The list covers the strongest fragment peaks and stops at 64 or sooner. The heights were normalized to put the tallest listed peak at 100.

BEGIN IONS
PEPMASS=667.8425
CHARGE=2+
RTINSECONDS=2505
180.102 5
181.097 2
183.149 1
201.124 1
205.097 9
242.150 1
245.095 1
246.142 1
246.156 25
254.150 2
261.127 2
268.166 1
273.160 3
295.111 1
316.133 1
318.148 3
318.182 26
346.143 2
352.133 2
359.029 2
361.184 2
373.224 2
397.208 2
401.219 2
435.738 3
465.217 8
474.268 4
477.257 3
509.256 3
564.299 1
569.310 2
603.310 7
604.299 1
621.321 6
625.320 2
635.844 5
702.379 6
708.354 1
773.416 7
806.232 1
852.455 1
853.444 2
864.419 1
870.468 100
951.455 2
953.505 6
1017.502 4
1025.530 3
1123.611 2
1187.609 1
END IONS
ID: FGLM(ox)PAVELDAR (0.99)
Precursor error: +0.3 ppm | Bond coverage: 10 of 11 | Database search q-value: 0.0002 | Protein's organism: Chlorobaculum tepidum | Neutral mass: 1333.670 Da | Residues whose order the peaks leave open: A11-R12
Ions assigned: 870.468: y8, 318.182: b3, 246.156: y2, 205.097: b2, 465.217: b4, 773.416: y7, 603.310: y5, 702.379: y6, 953.505: y9-CH4SO, 635.844: precursor-CH4SO(2+), 474.268: y4, 1017.502: y9, 318.148: internal GLM(ox), 509.256: y9(2+), 477.257: y9-CH4SO(2+), 1025.530: b10-CH4SO, 435.738: y8(2+), 625.320: internal PAVELD, 401.219: b4-CH4SO, 853.444: y8-NH3, 361.184: y3, 397.208: internal PAVE, 261.127: internal LM(ox), 1123.611: y11-CH4SO, 569.310: b6-CH4SO, 268.166: internal PAV, 245.095: internal M(ox)P, 1187.609: y11, 316.133: internal M(ox)PA, 852.455: y8-H2O

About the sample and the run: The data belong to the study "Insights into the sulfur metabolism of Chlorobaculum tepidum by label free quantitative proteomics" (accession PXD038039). Species sampled: Chlorobaculum tepidum TLS. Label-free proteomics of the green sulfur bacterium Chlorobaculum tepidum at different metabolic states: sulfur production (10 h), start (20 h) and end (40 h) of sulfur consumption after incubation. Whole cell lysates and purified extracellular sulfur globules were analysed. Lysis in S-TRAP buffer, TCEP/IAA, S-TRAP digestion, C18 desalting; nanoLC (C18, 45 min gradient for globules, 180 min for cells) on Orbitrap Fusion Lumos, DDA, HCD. Sample details: material: extracellular sulfur globules; time: 40 hours post incubation. Peptides were generated by digestion with trypsin. Fragmentation technique: HCD.